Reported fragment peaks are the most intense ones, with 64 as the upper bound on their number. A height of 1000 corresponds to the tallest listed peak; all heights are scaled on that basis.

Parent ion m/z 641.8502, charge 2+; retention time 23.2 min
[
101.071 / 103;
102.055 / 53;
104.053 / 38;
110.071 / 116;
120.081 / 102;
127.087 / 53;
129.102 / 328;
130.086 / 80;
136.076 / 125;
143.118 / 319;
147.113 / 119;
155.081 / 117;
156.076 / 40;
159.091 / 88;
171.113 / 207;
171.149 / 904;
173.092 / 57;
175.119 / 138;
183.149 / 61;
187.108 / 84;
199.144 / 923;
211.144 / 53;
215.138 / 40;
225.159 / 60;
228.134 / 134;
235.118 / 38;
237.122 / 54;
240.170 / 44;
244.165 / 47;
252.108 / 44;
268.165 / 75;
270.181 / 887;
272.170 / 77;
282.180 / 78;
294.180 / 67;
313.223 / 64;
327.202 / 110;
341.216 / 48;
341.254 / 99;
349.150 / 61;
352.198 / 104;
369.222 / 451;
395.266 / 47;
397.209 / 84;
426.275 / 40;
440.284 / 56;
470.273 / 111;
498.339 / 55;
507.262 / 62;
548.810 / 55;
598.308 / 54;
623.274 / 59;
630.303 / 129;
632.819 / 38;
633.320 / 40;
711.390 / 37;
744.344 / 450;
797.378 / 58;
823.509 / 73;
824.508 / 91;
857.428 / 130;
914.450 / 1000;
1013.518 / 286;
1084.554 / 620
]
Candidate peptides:
1) VVAVGINC(+57.02)TPPR (prob. 99%)
Molecular formula: C55H95N17O16S | Calculated mass: 1281.6863 Da | Mass error: -0.4 ppm | Matched intensity: 69% | Backbone bonds with an ion: 10 of 11 | Observed mass: 1281.686 Da
Fragment ions:
  914.450 y8+
  199.144 b2+
  171.149 a2+
  270.181 b3+
  1084.554 y10+
  369.222 y3+
  744.344 y6+
  143.118 internal VA-CO
  1013.518 y9+
  171.113 internal VA
  175.119 y1+
  228.134 internal IN
  857.428 y7+
  630.303 y5+
  470.273 y4+
  327.202 internal VAVG
  352.198 y3-NH3+
  272.170 y2+
  507.262 y9++
  341.216 internal AVGI
  426.275 b5+

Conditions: organism=Arabidopsis thaliana. The protease here was trypsin. Mass spectrometer LTQ, fragmentation HCD.